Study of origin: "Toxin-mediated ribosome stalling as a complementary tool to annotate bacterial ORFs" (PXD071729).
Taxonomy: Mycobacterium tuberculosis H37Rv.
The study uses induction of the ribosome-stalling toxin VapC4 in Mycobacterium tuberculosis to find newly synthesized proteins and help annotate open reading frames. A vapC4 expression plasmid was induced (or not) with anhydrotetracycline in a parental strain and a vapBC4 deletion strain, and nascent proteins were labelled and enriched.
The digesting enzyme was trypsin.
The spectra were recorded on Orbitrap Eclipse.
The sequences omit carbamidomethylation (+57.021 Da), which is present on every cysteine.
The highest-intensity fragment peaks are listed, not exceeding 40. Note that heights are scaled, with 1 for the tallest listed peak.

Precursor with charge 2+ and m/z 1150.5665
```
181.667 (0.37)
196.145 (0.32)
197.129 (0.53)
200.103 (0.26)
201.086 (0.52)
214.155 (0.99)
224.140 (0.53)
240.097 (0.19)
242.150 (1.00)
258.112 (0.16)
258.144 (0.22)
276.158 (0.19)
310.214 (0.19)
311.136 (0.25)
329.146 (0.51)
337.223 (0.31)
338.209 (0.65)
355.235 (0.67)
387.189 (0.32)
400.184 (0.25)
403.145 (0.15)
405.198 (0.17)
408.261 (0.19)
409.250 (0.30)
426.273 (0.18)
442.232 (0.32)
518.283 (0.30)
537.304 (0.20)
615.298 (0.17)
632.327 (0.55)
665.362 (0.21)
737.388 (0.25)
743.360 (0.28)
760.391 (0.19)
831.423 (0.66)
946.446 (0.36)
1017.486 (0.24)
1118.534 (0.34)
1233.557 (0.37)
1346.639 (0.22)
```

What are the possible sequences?
1) QLIAEQAAEIDTADAQNLEEK [99%]

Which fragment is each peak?
int(QA): 200.103
int(AE): 201.086
a2+: 214.155
b2-H2O+: 224.140
b2+: 242.150
y2-H2O+: 258.144
y2+: 276.158
int(AEQ-H2O): 311.136
int(AEQ): 329.146
b3-H2O+: 337.223
b3-NH3+: 338.209
b3+: 355.235
y3-H2O+: 387.189
int(AEQA): 400.184
int(DTAD): 403.145
y3+: 405.198
b4-H2O+: 408.261
b4-NH3+: 409.250
b4+: 426.273
int(IAEQ): 442.232
y4+: 518.283
b5-H2O+: 537.304
y5-NH3+: 615.298
y5+: 632.327
b6-H2O+: 665.362
b7-NH3+: 737.388
y6-NH3+: 743.360
y6+: 760.391
y7+: 831.423
y8+: 946.446
y9+: 1017.486
y10+: 1118.534
y11+: 1233.557
y12+: 1346.639

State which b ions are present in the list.
b2, b3 and b4.